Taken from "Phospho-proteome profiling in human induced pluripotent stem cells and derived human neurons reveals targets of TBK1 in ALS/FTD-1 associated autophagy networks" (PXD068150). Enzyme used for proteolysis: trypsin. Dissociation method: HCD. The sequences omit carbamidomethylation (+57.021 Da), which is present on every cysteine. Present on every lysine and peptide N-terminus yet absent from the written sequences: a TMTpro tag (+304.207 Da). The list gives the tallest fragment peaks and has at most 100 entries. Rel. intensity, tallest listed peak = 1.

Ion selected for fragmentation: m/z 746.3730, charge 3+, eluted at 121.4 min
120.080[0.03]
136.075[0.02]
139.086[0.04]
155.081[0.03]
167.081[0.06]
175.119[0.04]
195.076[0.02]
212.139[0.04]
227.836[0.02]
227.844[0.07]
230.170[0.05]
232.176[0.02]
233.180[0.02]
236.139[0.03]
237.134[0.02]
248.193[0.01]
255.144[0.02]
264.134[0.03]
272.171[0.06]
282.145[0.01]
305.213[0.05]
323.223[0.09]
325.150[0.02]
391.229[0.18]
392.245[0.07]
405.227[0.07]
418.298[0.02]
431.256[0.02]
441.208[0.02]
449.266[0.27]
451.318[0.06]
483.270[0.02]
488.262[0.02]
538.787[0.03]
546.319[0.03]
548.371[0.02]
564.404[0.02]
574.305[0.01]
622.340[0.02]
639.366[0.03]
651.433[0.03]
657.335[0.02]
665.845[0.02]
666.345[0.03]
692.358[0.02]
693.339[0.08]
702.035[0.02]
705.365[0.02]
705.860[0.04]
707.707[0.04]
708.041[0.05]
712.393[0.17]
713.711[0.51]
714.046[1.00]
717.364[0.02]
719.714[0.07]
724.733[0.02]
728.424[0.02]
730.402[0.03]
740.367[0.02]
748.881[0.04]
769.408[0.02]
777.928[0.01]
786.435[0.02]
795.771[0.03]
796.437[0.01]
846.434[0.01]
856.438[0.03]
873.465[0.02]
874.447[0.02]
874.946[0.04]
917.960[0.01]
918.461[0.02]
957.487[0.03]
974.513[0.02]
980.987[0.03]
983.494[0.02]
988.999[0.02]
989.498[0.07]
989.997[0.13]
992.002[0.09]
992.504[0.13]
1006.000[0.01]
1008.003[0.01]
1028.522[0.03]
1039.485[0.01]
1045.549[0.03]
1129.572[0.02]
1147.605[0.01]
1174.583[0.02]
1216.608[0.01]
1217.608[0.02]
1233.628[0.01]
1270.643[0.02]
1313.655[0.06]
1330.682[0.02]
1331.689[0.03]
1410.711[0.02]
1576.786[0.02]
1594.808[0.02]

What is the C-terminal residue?
It is arginine (R).

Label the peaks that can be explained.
{"175.119": "y1+", "272.171": "y2+", "639.366": "y6+", "786.435": "y7+", "873.465": "y8+", "974.513": "y9+", "1045.549": "y10+", "1233.628": "y12+", "1330.682": "y13+", "665.845": "y13++", "392.245": "b1+", "449.266": "b2+", "546.319": "b3+", "255.144": "y2-NH3+", "622.340": "y6-NH3+", "769.408": "y7-NH3+", "856.438": "y8-NH3+", "957.487": "y9-NH3+", "1028.522": "y10-NH3+", "1129.572": "y11-NH3+", "1216.608": "y12-NH3+", "1313.655": "y13-NH3+", "657.335": "y13-NH3++", "1410.711": "y14-NH3+", "705.365": "y14-H2O++", "705.860": "y14-NH3++", "748.881": "y15-H3PO4++", "874.447": "y18-H3PO4++", "431.256": "b2-H2O+", "712.393": "b5-H3PO4+", "713.711": "precursor-H3PO4+++", "740.367": "precursor-H2O+++", "264.134": "int. PPS-H2O", "282.145": "int. PPS", "120.080": "F immonium", "305.213": "cleaved tag", "666.345": "y13++ isotope", "714.046": "precursor-H3PO4+++ isotope", "1217.608": "y12-NH3+ isotope", "1331.689": "y13+ isotope"}

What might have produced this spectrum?
1. SGPPS[Phospho]PPSTATSFGGPRPR (99%)

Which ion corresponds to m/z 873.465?
m/z 873.465 corresponds to y8+, i.e. the last 8 residues (SFGGPRPR), charge 1+.

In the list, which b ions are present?
b1, b2 and b3.